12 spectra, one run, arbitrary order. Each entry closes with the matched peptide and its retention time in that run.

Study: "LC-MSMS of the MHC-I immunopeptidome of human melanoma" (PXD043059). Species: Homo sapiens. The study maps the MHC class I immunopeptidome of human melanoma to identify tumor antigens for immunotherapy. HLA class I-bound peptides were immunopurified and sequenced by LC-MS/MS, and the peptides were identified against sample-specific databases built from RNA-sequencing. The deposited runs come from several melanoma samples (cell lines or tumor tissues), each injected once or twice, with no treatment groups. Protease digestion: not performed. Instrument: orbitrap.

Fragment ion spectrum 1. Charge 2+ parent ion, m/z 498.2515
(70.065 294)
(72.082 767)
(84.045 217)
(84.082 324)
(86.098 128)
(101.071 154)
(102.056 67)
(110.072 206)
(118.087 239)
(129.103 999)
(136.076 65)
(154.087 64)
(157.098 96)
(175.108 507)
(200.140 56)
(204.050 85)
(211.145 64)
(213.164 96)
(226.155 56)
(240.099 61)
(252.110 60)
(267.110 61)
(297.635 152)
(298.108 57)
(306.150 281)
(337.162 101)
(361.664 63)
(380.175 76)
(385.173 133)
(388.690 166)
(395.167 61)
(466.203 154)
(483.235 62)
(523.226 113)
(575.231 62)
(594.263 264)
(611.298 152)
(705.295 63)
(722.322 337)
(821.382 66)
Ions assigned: {"y1 +V": 118.087, "y2 +G": 175.108, "b3 +AQH": 337.162, "b4 +E": 466.203, "b5 +Q": 594.263, "b5 2+": 297.635, "b6 +Q": 722.322, "b6 2+": 361.664, "y2-H2O": 157.098, "b6-NH3": 705.295, "int HE": 267.110, "int QHE": 395.167, "int QHEQ": 523.226, "immonium V": 72.082, "immonium E-H2O": 84.045, "immonium Q": 101.071, "immonium E": 102.056, "immonium H": 110.072}
Possible peptides:
1. AQHEQQVGV 0.99
Eluted at 30.4 min

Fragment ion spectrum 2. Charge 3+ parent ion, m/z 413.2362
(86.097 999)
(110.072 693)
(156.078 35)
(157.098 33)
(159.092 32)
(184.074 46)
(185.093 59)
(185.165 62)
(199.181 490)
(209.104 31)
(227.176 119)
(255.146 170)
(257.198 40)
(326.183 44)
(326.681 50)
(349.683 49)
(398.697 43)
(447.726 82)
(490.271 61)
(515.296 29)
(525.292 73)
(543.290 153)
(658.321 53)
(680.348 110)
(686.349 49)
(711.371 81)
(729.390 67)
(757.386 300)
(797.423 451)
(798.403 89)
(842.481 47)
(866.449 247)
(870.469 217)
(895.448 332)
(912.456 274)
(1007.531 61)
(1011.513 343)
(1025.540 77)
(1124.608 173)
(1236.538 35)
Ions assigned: {"y2 +HV": 255.146, "y3 +A": 326.183, "y7": 797.423, "y8 +D": 912.456, "y10 +LV": 1124.608, "b2 +LL": 227.176, "y8-H2O 2+": 447.726, "a2": 199.181, "int AH": 209.104, "immonium L/I": 86.097, "immonium H": 110.072}
Possible peptides:
1. LLVDERSVAHV 0.99
Eluted at 57.9 min

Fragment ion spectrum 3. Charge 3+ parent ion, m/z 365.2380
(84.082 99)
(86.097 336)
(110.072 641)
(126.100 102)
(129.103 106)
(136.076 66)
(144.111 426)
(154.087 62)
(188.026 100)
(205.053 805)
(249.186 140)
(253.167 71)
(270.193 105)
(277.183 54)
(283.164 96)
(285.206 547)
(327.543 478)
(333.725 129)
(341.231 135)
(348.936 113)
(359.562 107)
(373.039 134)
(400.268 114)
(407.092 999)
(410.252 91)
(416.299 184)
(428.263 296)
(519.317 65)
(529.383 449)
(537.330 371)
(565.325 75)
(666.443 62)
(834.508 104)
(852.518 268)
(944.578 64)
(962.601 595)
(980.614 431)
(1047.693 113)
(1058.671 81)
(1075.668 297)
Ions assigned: {"y3 +RKL": 416.299, "y4 +L": 529.383, "y5 +H": 666.443, "y5 2+": 333.725, "b2 +RL": 270.193, "b3 +A": 341.231, "b4 +S": 428.263, "b5 +H": 565.325, "b5 2+": 283.164, "b7 +LR": 834.508, "b8 +K": 962.601, "b2-NH3": 253.167, "b4-H2O": 410.252, "a4": 400.268, "a5": 537.330, "precursor-NH3 3+": 359.562, "immonium K-NH3": 84.082, "immonium L/I": 86.097, "immonium H": 110.072}
Possible peptides:
1. RLASHLRKL 0.99
Eluted at 27.9 min

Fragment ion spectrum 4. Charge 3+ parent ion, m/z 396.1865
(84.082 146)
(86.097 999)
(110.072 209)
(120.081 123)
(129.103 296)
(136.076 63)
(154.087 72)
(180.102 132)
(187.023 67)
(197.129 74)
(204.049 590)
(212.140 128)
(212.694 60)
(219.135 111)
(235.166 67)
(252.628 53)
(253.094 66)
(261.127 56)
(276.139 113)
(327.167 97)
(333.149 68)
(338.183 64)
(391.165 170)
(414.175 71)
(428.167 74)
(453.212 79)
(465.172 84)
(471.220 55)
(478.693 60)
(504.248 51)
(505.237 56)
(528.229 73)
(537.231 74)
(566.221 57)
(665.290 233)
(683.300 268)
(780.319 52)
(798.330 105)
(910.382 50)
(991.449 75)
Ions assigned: {"y2 +TV": 219.135, "y4 +DH": 471.220, "y6 +PD": 683.300, "y7 +D": 798.330, "y9 2+ +M[Oxidation]K": 537.231, "b2 +IM[Oxidation]": 261.127, "b4 +KD": 504.248, "b4 2+": 252.628, "y3-H2O": 338.183, "y4-H2O": 453.212, "y6-H2O": 665.290, "y6-H2O 2+": 333.149, "y7-H2O": 780.319, "y9-CH4SO 2+": 505.237, "y9-H2O 2+": 528.229, "b2-CH4SO": 197.129, "int DH": 253.094, "int M[Oxidation]K": 276.139, "int M[Oxidation]KD": 391.165, "int PDDH": 465.172, "int PDDHT": 566.221, "immonium K-NH3": 84.082, "immonium L/I": 86.097, "immonium H": 110.072}
Possible peptides:
1. IM[Oxidation]KDPDDHTV 0.99
Eluted at 27.0 min

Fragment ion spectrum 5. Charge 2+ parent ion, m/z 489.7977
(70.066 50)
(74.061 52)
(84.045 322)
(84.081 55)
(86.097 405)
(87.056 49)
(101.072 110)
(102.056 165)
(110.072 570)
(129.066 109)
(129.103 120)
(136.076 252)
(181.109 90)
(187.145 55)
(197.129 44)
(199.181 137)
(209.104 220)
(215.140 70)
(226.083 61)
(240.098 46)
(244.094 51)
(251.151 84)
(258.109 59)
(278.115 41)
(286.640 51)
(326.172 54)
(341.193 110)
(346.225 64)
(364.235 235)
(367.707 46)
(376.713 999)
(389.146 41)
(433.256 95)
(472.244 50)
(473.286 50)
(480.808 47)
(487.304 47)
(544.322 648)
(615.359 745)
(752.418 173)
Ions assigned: {"y5": 487.304, "y6 +G": 544.322, "y7 +A": 615.359, "y8 +H": 752.418, "y8 2+": 376.713, "y9 2+ +L": 433.256, "b3 +LLH": 364.235, "b3-H2O": 346.225, "a2": 199.181, "int AG-CO": 101.072, "int AG": 129.066, "int HA-CO": 181.109, "int HA": 209.104, "int LH": 251.151, "immonium L/I": 86.097, "immonium H": 110.072}
Possible peptides:
1. LLHAGGLARA 0.95
Eluted at 48.6 min

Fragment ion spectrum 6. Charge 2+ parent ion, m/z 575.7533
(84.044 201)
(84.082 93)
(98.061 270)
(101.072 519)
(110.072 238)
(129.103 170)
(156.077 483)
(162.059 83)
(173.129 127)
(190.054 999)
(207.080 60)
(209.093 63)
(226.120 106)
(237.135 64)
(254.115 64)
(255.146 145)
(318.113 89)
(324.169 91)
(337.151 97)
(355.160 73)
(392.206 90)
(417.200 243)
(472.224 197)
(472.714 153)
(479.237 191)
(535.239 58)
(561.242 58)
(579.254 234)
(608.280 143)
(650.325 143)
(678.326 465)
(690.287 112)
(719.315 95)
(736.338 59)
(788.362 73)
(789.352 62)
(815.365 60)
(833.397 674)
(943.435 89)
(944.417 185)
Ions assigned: {"y1 +H": 156.077, "y2 +V": 255.146, "y3 +H": 392.206, "y4 +S": 479.237, "y5 +E": 608.280, "y6 +Q": 736.338, "y7 +P": 833.397, "y7 2+": 417.200, "b1 +[Acetyl]-M[Oxidation]": 190.054, "b2 +Q": 318.113, "y2-H2O": 237.135, "y6-NH3": 719.315, "y8-H2O": 943.435, "y8-NH3": 944.417, "y8-H2O 2+": 472.224, "y8-NH3 2+": 472.714, "b2-CH4SO": 254.115, "a1": 162.059, "int QP": 226.120, "int SHV": 324.169, "int PQE-H2O": 337.151, "int PQE": 355.160, "int PQESH": 579.254, "int PQESHV": 678.326, "immonium E-H2O": 84.044, "immonium Q": 101.072, "immonium H": 110.072}
Possible peptides:
1. [Acetyl]-M[Oxidation]QPQESHVH 0.99
Eluted at 25.4 min

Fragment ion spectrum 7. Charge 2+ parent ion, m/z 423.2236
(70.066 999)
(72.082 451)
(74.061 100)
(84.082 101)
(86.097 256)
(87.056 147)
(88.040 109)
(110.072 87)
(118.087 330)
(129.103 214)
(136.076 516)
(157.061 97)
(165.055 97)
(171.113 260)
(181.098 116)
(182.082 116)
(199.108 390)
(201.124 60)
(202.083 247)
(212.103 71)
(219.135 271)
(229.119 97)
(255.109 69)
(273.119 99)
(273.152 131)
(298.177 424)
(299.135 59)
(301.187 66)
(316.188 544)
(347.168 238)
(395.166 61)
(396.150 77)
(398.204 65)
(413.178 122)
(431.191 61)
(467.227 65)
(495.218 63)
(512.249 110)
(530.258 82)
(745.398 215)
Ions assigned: {"y1 +V": 118.087, "y2 +T": 219.135, "y3 +P": 316.188, "b2 +NS": 202.083, "b3 +A": 273.119, "b5 +TG": 431.191, "b6 +V": 530.258, "y2-H2O": 201.124, "y3-H2O": 298.177, "b3-H2O": 255.109, "b5-H2O": 413.178, "b6-H2O": 512.249, "a1": 87.056, "int PT-CO": 171.113, "int PT-H2O": 181.098, "int PT": 199.108, "immonium P": 70.066, "immonium V": 72.082, "immonium T": 74.061}
Possible peptides:
1. NSATGVPTV 0.99
Eluted at 53.7 min

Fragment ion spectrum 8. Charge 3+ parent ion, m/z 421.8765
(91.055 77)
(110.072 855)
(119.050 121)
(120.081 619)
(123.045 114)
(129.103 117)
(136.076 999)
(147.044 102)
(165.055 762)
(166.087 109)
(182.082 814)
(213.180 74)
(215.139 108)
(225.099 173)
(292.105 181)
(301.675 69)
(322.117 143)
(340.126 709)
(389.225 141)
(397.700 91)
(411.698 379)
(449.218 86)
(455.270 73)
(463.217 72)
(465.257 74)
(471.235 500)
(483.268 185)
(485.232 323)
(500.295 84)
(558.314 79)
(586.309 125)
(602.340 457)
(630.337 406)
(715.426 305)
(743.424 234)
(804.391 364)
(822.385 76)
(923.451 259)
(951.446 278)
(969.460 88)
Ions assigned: {"y1 +Y": 182.082, "b2 +HS": 225.099, "b3 +D": 340.126, "b7": 822.385, "b7 2+": 411.698, "b8 +F": 969.460, "b8 2+": 485.232, "b3-H2O": 322.117, "b8-H2O": 951.446, "int PRQT": 483.268, "int PRQTF": 630.337, "int PRQTFL": 743.424, "immonium H": 110.072, "immonium F": 120.081, "immonium Y": 136.076}
Possible peptides:
1. HSDPRQTFLY 0.99
Eluted at 55.7 min

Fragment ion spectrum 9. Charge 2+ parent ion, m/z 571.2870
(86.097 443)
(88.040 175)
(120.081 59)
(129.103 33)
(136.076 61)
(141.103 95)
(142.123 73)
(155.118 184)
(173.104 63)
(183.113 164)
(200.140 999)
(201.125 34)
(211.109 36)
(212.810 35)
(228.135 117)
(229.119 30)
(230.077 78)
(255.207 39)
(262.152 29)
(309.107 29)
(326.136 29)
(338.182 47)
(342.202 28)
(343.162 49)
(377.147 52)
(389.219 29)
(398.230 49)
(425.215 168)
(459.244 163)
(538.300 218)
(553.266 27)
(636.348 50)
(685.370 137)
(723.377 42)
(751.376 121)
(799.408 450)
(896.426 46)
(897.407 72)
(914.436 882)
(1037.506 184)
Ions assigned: {"y2 +RY": 338.182, "y3 +S": 425.215, "y4 +L": 538.300, "y5 +F": 685.370, "y6 +N": 799.408, "y7 +D": 914.436, "b2 +NI": 228.135, "b3 +D": 343.162, "y7-H2O": 896.426, "y7-NH3": 897.407, "b2-NH3": 211.109, "b3-NH3": 326.136, "a2": 200.140, "int LS-H2O": 183.113, "int LS": 201.125, "int ID": 229.119, "int DN": 230.077, "int DNF": 377.147, "immonium L/I": 86.097, "immonium D": 88.040, "immonium F": 120.081, "immonium Y": 136.076}
Possible peptides:
1. NIDNFLSRY 0.99
Eluted at 76.0 min

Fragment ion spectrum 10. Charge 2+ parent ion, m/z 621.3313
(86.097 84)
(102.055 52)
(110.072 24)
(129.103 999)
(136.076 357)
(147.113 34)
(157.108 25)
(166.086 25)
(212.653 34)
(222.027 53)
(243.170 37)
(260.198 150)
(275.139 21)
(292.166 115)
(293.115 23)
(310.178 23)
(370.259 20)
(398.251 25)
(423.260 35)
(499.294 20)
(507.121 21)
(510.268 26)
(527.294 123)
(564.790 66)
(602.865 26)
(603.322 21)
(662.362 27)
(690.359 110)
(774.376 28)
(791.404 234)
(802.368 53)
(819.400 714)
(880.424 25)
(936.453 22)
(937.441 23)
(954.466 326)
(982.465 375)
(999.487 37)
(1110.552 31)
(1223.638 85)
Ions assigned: {"y2 +KL": 260.198, "y3 +Y": 423.260, "b3 +RQI": 398.251, "b4 +E": 527.294, "b5 +Y": 690.359, "b6 +E": 819.400, "b7 +Y": 982.465, "b8 +K": 1110.552, "y2-NH3": 243.170, "b4-NH3": 510.268, "b6-NH3": 802.368, "a3": 370.259, "a5": 662.362, "a6": 791.404, "a7": 954.466, "int YK": 292.166, "int EY": 293.115, "immonium L/I": 86.097, "immonium E": 102.055, "immonium Y": 136.076}
Possible peptides:
1. RQIEYEYKL 0.99
Eluted at 54.2 min

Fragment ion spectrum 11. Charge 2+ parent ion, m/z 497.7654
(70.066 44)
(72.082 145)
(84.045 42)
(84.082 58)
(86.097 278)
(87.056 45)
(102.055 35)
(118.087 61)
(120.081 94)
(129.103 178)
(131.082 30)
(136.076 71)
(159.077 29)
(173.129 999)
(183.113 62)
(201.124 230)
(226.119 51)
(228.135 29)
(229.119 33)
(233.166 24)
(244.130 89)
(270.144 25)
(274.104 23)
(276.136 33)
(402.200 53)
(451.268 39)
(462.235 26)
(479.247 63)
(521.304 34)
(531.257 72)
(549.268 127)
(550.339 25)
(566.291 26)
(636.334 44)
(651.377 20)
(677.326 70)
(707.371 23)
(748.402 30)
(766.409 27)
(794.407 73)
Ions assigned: {"y1 +V": 118.087, "y4 +KFQ": 521.304, "y5 +D": 636.334, "y6 +A": 707.371, "y7 +S": 794.407, "b2 +SL": 201.124, "y2-H2O": 228.135, "y2-NH3": 229.119, "b2-H2O": 183.113, "b3-H2O": 270.144, "a2": 173.129, "int SA-CO": 131.082, "int SA": 159.077, "int DK": 244.130, "int SAD": 274.104, "int FQ": 276.136, "int SADK": 402.200, "int ADKF": 462.235, "immonium V": 72.082, "immonium Q-NH3": 84.045, "immonium K-NH3": 84.082, "immonium L/I": 86.097, "immonium F": 120.081}
Possible peptides:
1. SLSADKFQV 0.99
Eluted at 60.4 min

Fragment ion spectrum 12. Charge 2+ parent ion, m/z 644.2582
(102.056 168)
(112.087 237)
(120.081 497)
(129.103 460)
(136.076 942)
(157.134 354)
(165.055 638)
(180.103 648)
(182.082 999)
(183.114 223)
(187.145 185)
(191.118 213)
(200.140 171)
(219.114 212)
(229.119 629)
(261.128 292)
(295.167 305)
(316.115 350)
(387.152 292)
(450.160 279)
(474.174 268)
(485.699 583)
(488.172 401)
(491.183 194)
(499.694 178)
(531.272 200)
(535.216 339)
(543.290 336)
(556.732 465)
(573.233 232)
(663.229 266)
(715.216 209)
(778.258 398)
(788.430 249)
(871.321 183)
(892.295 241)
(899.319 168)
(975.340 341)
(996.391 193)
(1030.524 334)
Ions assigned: {"y1 +Y": 182.082, "y2 +L": 295.167, "b2 +LM[Oxidation]": 261.128, "b4 +DD": 491.183, "b6 +GD": 663.229, "b7 +D": 778.258, "b8 +N": 892.295, "b9-H2O": 975.340, "immonium Y": 136.076}
Possible peptides:
1. LM[Oxidation]DDGDDNTLY 0.99
Eluted at 56.6 min